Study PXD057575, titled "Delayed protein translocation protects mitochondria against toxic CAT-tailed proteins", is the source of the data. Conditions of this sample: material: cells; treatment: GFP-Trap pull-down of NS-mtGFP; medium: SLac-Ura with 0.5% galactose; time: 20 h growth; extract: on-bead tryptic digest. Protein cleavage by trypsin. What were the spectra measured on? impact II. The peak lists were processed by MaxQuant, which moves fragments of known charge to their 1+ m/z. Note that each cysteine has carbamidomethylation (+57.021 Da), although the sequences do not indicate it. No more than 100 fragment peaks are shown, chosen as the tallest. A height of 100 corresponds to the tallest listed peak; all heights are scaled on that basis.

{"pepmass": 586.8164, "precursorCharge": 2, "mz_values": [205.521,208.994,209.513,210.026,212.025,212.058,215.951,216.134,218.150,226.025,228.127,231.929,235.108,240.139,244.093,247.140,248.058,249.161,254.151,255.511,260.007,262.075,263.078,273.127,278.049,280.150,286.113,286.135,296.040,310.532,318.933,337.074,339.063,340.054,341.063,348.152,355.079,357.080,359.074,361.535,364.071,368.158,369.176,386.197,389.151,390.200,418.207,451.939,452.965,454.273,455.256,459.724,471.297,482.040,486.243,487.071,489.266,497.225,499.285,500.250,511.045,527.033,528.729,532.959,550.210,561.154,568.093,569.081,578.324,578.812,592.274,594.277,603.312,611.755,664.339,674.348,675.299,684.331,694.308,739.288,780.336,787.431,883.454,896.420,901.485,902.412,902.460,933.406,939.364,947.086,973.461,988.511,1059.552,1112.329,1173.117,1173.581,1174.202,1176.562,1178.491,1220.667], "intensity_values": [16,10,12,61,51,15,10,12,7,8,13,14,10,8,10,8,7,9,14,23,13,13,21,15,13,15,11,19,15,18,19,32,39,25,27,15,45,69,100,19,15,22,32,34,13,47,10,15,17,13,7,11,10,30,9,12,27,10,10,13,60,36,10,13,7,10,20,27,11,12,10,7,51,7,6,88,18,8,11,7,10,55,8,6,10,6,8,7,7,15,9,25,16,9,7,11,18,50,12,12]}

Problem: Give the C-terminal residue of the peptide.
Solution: Lysine (K)

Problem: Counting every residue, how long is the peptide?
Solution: It has 12 residues.

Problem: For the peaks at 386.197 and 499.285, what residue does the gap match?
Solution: The observed gap, 113.088, agrees with the residue mass of leucine or isoleucine (L/I), 113.084.

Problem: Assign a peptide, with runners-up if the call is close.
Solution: LASNLANVGDAK, probability 0.99

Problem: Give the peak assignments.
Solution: 674.348 y7+ | 787.431 y8+ | 603.312 y6+ | 390.200 y4+ | 386.197 b4+ | 369.176 b4-NH3+ | 489.266 y5+ | 988.511 y10+ | 1059.552 y11+ | 254.151 b3-H2O+ | 471.297 a5+ | 901.485 y9+ | 244.093 int. GDA | 499.285 b5+ | 486.243 y10-NH3++ | 883.454 y9-H2O+ | 218.150 y2+

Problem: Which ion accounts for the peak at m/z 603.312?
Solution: What appears at m/z 603.312 is y6+, namely the last 6 residues (NVGDAK), charge 1+.

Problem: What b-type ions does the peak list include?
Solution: b4 and b5.

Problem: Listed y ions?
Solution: y2, y4, y5, y6, y7, y8, y9, y10 and y11.

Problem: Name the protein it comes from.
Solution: Homocysteine/cysteine synthase (MET17, P06106), residues 375 to 386.